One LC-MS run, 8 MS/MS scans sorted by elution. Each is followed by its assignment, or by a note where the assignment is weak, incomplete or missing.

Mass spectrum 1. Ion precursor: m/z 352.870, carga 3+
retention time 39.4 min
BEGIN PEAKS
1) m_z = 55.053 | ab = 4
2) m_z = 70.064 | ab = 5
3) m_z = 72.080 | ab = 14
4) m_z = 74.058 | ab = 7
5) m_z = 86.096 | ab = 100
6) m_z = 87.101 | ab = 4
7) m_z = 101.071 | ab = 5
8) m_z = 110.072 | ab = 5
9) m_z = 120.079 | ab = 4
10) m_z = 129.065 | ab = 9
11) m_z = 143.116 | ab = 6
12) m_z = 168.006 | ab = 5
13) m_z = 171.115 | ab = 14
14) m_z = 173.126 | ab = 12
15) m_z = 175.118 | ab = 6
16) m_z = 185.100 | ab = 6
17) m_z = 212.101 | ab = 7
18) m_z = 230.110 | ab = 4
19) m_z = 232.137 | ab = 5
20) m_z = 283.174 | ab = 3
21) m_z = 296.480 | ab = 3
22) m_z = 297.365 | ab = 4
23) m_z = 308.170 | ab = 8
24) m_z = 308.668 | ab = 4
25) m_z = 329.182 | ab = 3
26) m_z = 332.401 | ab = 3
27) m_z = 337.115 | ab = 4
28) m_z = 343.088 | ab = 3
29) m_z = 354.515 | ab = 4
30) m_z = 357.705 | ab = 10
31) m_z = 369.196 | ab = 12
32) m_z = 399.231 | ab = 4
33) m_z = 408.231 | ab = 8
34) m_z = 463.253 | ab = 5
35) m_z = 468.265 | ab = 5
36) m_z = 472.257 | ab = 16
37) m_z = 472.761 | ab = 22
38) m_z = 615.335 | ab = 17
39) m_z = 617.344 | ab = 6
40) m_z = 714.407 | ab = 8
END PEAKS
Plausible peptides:
1. LGATVFVHGR (prob. 99%)
Explained intensity: 75% | Backbone bonds with an ion: 9 of 9 | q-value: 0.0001
Identified fragments: immonium L/I = 86.096, y5 = 615.335, y9^2+ = 472.257, immonium V = 72.080, b2 = 171.115, y3 = 369.196, y6^2+ = 357.705, int. GA = 129.065, y5^2+ = 308.170, y7^2+ = 408.231, y6 = 714.407, immonium T = 74.058, a2 = 143.116, y1 = 175.118, y3^2+ = 185.100, y9-H2O^2+ = 463.253, y2 = 232.137, y4 = 468.265, immonium H = 110.072, int. GA-CO = 101.071, y7-H2O^2+ = 399.231, immonium F = 120.079, immonium L/I 13C = 87.101, int. GATV = 329.182

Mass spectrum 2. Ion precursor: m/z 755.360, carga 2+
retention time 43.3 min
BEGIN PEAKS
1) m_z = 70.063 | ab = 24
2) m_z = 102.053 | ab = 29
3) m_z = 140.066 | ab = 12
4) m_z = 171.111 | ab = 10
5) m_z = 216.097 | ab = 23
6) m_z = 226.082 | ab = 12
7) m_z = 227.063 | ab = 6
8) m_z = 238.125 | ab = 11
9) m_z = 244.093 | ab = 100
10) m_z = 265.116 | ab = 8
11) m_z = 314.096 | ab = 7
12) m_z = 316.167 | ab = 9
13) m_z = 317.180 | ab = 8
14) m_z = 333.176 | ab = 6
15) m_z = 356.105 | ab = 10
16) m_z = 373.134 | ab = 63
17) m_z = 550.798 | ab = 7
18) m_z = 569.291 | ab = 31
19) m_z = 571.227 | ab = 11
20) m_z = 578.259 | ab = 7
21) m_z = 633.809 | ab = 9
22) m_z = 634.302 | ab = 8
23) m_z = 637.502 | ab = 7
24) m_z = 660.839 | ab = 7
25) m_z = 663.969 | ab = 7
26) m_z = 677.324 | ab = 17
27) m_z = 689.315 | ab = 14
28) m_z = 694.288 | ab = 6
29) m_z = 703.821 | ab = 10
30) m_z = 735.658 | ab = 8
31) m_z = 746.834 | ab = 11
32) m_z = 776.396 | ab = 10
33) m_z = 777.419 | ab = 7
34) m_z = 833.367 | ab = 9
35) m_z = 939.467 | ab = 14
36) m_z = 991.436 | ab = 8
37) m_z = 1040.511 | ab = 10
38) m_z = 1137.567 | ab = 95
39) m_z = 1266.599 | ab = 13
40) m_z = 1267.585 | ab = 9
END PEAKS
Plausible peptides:
1. NEEPTYVVMNGEK (prob. 90%)
Explained intensity: 75% | Backbone bonds with an ion: 8 of 12 | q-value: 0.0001
Identified fragments: b2 = 244.093, y10 = 1137.567, b3 = 373.134, y10^2+ = 569.291, immonium P = 70.063, a2 = 216.097, y6 = 677.324, y8 = 939.467, y12-H2O^2+ = 689.315, y11 = 1266.599, b2-H2O = 226.082, precursor-NH3^2+ = 746.834, b5 = 571.227, y9 = 1040.511, y7 = 776.396, b3-NH3 = 356.105, b7 = 833.367, y11^2+ = 633.809, int. TY = 265.116, y5 = 578.259, b2-NH3 = 227.063, y3 = 333.176

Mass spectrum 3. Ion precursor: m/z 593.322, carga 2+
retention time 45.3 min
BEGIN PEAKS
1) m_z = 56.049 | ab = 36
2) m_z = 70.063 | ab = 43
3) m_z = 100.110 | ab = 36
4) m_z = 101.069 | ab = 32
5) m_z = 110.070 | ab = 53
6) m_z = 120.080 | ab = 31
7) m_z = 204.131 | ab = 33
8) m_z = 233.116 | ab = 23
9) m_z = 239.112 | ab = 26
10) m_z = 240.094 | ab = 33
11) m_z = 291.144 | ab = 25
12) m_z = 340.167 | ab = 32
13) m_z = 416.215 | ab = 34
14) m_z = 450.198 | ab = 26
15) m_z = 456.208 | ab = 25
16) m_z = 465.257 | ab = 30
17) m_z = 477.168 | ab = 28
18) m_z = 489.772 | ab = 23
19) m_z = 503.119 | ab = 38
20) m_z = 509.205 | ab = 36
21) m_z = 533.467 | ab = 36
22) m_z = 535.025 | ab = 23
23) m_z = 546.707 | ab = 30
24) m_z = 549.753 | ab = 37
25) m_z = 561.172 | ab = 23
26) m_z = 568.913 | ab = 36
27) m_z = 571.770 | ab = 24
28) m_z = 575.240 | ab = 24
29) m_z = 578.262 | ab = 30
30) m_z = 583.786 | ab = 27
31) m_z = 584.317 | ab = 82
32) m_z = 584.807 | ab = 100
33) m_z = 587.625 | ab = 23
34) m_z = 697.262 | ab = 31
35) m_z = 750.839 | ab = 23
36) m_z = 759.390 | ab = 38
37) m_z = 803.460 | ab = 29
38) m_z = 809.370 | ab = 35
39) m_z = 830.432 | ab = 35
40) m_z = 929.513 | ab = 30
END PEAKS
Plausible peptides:
1. QQVANLIEDR (prob. 90%)
Explained intensity: 30% | Backbone bonds with an ion: 3 of 9 | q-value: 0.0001
Identified fragments: precursor-NH3^2+ = 584.807, precursor-H2O^2+ = 584.317, y6 = 759.390, y7 = 830.432, b2-NH3 = 240.094, a1 = 101.069, y8^2+ = 465.257, y8 = 929.513, b2-H2O = 239.112

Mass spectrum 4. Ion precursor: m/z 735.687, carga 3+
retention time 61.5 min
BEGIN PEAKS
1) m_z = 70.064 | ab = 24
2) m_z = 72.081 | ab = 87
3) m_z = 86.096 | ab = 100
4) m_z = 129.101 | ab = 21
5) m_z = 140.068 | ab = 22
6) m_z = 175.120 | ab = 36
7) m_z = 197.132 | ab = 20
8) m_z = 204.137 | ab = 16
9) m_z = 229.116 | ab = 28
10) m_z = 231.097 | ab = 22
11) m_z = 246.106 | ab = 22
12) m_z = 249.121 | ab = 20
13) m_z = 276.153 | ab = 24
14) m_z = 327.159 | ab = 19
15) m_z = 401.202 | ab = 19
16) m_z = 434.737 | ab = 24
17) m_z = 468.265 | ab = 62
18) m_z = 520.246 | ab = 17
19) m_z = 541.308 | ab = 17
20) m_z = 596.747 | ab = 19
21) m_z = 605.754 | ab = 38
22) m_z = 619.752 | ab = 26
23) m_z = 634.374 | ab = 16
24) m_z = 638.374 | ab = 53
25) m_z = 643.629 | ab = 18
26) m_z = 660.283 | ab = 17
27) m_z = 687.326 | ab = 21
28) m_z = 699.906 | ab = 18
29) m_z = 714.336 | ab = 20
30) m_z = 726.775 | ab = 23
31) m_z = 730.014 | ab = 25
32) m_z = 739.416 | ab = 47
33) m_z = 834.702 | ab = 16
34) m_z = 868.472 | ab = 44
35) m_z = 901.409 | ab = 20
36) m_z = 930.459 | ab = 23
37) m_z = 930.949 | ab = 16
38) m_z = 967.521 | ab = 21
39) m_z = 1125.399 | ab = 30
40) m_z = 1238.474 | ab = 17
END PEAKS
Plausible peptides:
1. FEKDEMDDDLVETGLGVHR (prob. 90%)
Explained intensity: 62% | Backbone bonds with an ion: 8 of 18 | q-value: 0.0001
Identified fragments: immonium L/I = 86.096, immonium V = 72.081, y4 = 468.265, y6 = 638.374, y7 = 739.416, y8 = 868.472, y1 = 175.120, b9 = 1125.399, int. DL = 229.116, b10^2+ = 619.752, precursor-NH3^3+ = 730.014, y8^2+ = 434.737, int. ET = 231.097, y9 = 967.521, a2 = 249.121, int. ETGL = 401.202, b4 = 520.246, b11-H2O^2+ = 660.283, b10 = 1238.474

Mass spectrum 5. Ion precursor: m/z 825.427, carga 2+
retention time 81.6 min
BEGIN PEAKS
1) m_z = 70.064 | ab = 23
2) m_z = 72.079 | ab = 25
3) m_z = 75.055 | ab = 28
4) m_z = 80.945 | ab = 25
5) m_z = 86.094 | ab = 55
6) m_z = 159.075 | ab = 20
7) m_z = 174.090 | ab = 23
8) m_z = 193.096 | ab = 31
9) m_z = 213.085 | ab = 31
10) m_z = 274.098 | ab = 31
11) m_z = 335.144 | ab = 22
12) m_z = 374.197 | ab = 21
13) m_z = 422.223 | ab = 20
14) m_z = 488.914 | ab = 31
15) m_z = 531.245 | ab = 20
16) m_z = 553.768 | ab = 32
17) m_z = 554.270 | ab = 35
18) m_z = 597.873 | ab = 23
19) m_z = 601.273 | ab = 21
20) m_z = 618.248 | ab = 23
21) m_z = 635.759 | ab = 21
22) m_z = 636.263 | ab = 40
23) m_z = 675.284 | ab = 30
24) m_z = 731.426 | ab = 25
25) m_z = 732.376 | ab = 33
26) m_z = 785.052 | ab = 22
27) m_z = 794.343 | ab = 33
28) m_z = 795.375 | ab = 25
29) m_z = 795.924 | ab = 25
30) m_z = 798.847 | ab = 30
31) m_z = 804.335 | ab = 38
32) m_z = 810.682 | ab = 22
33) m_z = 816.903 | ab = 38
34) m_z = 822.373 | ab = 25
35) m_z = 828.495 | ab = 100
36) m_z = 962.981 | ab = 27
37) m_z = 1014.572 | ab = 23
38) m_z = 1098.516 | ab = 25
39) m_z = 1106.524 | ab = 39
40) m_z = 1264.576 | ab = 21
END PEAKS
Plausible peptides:
1. AFGGSDTWPTSLALAR (prob. 60%)
Identified fragments: y8 = 828.495, immonium L/I = 86.094, b7 = 636.263, b8-H2O = 804.335, precursor-NH3^2+ = 816.903, b7-H2O = 618.248, immonium P = 70.064, y9 = 1014.572

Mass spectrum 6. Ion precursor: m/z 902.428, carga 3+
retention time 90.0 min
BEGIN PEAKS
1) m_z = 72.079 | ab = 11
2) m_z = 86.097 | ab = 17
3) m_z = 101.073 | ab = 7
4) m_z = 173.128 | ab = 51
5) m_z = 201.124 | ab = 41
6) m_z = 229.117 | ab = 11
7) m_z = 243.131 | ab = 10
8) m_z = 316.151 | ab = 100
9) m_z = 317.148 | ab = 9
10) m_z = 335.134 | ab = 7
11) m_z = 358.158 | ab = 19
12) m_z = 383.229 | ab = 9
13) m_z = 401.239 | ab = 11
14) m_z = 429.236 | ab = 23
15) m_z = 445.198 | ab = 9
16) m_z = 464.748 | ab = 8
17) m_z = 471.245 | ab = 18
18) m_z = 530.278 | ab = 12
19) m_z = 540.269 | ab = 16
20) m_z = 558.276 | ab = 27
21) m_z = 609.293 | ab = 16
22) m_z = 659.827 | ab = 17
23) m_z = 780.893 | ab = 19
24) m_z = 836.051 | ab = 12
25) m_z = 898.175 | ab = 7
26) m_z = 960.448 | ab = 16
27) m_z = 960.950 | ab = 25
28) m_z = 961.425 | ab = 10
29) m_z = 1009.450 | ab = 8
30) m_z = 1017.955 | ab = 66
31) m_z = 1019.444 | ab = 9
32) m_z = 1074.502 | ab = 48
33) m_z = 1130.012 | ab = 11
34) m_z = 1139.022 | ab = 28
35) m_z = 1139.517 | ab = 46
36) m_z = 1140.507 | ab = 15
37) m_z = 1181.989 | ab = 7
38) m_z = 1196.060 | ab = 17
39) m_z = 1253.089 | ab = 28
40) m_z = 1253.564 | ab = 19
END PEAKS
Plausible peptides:
1. SLDLELDDEDIETIDAIEETDRR (prob. 90%)
Explained intensity: 77% | Backbone bonds with an ion: 8 of 22 | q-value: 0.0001
Identified fragments: b3 = 316.151, y17^2+ = 1017.955, a2 = 173.128, y18^2+ = 1074.502, y19^2+ 13C = 1139.517, b2 = 201.124, y21^2+ = 1253.089, y19^2+ = 1139.022, b5 = 558.276, y16^2+ 13C = 960.950, b4 = 429.236, y13^2+ = 780.893, int. DLE = 358.158, int. LDLE = 471.245, immonium L/I = 86.097, y11^2+ = 659.827, b5-H2O = 540.269, y16^2+ = 960.448, int. LD = 229.117, a4 = 401.239, y19-H2O^2+ = 1130.012, y17-NH3^2+ = 1009.450

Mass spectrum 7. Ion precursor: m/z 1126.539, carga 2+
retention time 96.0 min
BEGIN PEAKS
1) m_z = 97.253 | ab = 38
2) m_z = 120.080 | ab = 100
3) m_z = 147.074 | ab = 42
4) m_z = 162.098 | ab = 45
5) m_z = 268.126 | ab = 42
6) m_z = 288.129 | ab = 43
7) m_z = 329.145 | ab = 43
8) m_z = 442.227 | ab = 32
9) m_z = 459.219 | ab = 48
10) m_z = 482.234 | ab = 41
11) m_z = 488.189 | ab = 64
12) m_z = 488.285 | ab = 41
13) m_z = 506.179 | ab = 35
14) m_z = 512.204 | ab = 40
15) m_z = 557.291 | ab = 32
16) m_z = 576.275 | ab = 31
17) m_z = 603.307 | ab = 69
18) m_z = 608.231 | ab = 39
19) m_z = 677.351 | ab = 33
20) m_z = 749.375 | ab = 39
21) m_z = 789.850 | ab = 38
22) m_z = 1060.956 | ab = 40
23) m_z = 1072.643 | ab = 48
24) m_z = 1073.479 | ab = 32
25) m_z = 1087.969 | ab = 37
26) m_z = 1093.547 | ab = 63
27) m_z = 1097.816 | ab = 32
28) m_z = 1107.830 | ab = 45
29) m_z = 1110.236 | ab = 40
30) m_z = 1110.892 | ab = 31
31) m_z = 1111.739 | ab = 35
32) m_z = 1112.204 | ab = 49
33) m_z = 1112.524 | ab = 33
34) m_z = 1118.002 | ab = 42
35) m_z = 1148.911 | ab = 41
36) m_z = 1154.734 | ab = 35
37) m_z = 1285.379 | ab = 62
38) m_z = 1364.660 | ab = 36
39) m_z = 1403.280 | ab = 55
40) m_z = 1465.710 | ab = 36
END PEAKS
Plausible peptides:
1. AIADAESETEAAEYVVDAIER (prob. 90%)
Explained intensity: 16% | Backbone bonds with an ion: 6 of 20 | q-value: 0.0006
Identified fragments: y5 = 603.307, y9 = 1093.547, y4 = 488.285, y12 = 1364.660, y13 = 1465.710, b5 = 442.227

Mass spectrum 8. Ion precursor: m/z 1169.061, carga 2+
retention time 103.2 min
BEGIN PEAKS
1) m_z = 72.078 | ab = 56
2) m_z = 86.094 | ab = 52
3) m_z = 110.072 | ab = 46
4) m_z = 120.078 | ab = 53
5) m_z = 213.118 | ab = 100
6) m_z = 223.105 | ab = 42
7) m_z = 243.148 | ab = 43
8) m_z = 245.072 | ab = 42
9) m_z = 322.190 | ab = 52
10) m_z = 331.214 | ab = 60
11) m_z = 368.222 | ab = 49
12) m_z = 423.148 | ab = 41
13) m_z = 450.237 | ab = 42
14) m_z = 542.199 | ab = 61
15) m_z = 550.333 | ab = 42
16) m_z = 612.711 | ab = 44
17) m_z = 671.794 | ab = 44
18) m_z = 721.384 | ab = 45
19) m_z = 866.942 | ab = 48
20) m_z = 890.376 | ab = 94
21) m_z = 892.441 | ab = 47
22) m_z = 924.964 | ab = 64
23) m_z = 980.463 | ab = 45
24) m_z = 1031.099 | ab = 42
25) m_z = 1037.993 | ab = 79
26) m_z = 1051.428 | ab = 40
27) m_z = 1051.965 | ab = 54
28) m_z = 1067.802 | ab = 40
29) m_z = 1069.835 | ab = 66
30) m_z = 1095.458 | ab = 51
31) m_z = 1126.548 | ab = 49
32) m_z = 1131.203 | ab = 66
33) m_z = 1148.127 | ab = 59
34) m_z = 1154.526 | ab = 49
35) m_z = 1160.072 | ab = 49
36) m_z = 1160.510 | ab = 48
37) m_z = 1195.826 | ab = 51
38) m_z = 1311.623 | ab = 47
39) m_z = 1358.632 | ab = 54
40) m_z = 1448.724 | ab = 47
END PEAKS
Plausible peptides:
1. FDVGADEGVAHLFSGDLFEGVR (prob. 90%)
Explained intensity: 30% | Backbone bonds with an ion: 7 of 21 | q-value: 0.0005
Identified fragments: b9 = 890.376, y20^2+ = 1037.993, y3 = 331.214, immonium V = 72.078, b13 = 1358.632, immonium L/I = 86.094, y10 = 1126.548, precursor-H2O^2+ = 1160.072, y16^2+ = 866.942, y8 = 892.441, immonium H = 110.072

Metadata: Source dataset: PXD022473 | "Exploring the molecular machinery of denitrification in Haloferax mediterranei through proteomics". Biological source: Haloferax mediterranei ATCC 33500. Recorded for this sample: strain: R-4 (ATCC 33500); material: membrane fraction (detergent micelles); genotype: wild type; treatment: anaerobic with 50 mM nitrate (denitrifying); time: 6 days anaerobic incubation; medium: 20% salt water with 0.5% yeast extract; extract: Triton X-100 solubilised membrane proteins; method: reversed-phase peptide LC, positive ESI QTOF, Auto MS/MS. The protease used was trypsin. Acquired with CID fragmentation.